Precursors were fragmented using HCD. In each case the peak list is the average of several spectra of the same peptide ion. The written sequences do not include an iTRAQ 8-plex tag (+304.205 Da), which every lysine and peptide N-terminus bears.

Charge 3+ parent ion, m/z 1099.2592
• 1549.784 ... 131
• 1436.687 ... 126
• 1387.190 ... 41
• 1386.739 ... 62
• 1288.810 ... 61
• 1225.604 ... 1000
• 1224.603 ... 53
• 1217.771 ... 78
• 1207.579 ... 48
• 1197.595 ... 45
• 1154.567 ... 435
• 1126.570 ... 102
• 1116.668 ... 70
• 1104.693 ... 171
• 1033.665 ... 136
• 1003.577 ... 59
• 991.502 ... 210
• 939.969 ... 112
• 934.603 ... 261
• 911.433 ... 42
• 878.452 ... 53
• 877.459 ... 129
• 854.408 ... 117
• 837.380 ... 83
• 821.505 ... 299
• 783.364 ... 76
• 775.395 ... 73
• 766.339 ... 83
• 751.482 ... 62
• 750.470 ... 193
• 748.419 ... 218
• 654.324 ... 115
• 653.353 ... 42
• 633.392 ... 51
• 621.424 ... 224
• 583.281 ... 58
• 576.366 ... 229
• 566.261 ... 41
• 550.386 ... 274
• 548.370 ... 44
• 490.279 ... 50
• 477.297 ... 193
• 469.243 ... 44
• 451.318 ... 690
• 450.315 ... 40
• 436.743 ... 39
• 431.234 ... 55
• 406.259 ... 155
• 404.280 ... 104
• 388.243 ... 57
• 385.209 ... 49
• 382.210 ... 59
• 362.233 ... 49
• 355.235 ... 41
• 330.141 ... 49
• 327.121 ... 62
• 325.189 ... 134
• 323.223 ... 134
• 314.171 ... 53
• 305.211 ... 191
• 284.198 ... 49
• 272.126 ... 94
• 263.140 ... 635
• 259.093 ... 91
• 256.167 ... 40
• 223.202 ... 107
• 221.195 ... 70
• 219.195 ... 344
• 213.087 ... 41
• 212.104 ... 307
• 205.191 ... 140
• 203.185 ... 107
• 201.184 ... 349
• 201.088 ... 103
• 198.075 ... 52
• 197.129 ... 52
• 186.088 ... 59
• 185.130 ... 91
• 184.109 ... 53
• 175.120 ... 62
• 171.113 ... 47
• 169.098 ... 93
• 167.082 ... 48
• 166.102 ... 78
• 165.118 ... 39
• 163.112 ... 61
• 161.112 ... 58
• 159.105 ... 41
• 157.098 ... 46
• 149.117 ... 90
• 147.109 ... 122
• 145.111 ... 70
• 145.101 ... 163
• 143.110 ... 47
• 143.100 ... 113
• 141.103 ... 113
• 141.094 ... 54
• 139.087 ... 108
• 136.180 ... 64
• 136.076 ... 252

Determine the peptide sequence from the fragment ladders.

The precursor ion at m/z 1099.2592 carries charge 3+, so its neutral mass is 3294.756 Da.

We read the y series from the C-terminus, starting from water plus a proton (19.018):
y1 451.318: +432.300 = K(+304.21)
y2 550.386: +99.068 = V
y3 621.424: +71.038 = A
y4 750.470: +129.046 = E
y5 821.505: +71.035 = A
y6 934.603: +113.098 = L/I
y7 1033.665: +99.062 = V
y8 1104.693: +71.028 = A
y9 1217.771: +113.078 = L/I
y10 1288.810: +71.039 = A
Between the last y ion and the whole peptide (MH+): 2006.95 = a gap, left open

In the b series, reading runs from the N-terminus and begins at a proton (1.007):
b1 406.259: +405.252 = T with the terminal +304.21
b2 477.297: +71.038 = A
b3 576.366: +99.069 = V
b4 633.392: +57.026 = G
b5 748.419: +115.027 = D
b6 877.459: +129.040 = E
b 991.502: +114.043 = possibly N, or G + G
b 1154.567: +163.065 = Y
b 1225.604: +71.037 = A
b 1436.687: +211.083 = possibly N + P (order not shown)
b 1549.784: +113.097 = L/I

Given the precursor mass, the b ion at 1549.784 and the y ion at 1288.810 break bonds that are 458.18 apart: a gap, left open

Combined: TAVGDE<gap 114.043>YA<gap 211.083>L<gap 458.18>ALAVLAEAVK. These steps give only the mass of each gap. L stands for leucine or isoleucine, which have the same mass.

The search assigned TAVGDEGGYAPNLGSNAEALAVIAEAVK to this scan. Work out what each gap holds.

- GG: calculated 114.043, observed 114.043
- PN: calculated 211.096, observed 211.083
- GSNAE: calculated 458.176, observed 458.18
Calculated mass 3294.756 Da; observed 3294.756 Da.

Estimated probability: 99%
Peak assignments: 1225.604: b10, 451.318: y1, 1154.567: b9, 212.104: internal PN, 821.505: y5, 550.386: y2, 934.603: y6, 136.076: immonium Y, 576.366: b3, 621.424: y3, 748.419: b5, 991.502: b8, 477.297: b2, 750.470: y4, 305.211: intact tag, 1104.693: y8, 406.259: b1, 1033.665: y7, 325.189: internal PNL, 1549.784: b13, 877.459: b6, 1436.687: b12, 141.103: internal AP-CO, 201.088: internal AE, 1126.570: a9, 272.126: internal VGD, 169.098: internal AP, 185.130: internal AL, 1217.771: y9, 751.482: y4 iso1, 1288.810: y10, 382.210: internal PNLG, 186.088: internal NA, 583.281: internal PNLGSN, 184.109: internal PN-CO, 878.452: b6 iso1, 314.171: internal EAL, 633.392: b4, 284.198: internal LAV, 385.209: internal AEAL, 330.141: internal GSNA, 1207.579: b10-H2O, 171.113: internal AV, 157.098: internal VG, 1197.595: a10, 469.243: internal PNLGS, 548.370: a3, 355.235: internal ALAV, 256.167: internal ALA